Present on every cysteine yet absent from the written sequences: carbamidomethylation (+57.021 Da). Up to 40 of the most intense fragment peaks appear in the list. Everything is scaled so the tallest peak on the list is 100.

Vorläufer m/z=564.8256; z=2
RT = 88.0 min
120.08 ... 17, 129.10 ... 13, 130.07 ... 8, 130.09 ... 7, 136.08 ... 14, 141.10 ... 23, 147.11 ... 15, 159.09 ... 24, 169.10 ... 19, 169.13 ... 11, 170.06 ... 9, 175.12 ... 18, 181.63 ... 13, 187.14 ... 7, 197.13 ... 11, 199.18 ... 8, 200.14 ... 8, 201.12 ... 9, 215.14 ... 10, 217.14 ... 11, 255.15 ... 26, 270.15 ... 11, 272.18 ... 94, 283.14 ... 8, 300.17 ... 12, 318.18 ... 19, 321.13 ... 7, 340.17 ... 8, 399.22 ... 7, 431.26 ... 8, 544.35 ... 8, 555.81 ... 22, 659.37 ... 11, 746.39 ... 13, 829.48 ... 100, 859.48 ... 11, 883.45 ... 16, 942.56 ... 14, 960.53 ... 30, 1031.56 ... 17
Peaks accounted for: 829.48 = y8 | 272.18 = a2 | 159.09 = W immonium | 318.18 = y3 | 147.11 = y1 | 942.56 = y9 | 129.10 = y1-H2O | 300.17 = b2 | 659.37 = y6 | 431.26 = y4 | 544.35 = y5 | 399.22 = IGLD internal | 130.09 = y1-NH3
Rank 1: WIGLDLINGK
Chance of being right: 99%
Molecular formula: C53H85N13O14
Explained intensity: 47%
Backbone bonds with an ion: 7 of 9
Source protein: T-complex protein 1 subunit alpha (TCP1, P18279)
Taxon: Cricetulus griseus
Neutral mass: 1127.637 Da
Residues the ladder does not order: G3-L4, N8-G9

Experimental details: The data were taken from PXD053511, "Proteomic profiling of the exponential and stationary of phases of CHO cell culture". Taxonomy: Cricetulus griseus. Cells treated briefly with cycloheximide, pelleted, RIPA lysis with sonication, semi-automated SP3 tryptic digestion; nano-LC C18 (50 cm PepMap) 140 min gradient, Orbitrap Eclipse positive-mode DDA with HCD, Orbitrap MS2. Conditions of this sample: strain: CHO-K1GS (non-antibody producing); material: cell pellet; medium: CD FortiCHO with 4 mM L-glutamine; treatment: cycloheximide before harvest; dose: 100 µg/ml for 5 min; time: 96 h (exponential phase). Cleaved with trypsin. Acquisition: HCD on Orbitrap Eclipse.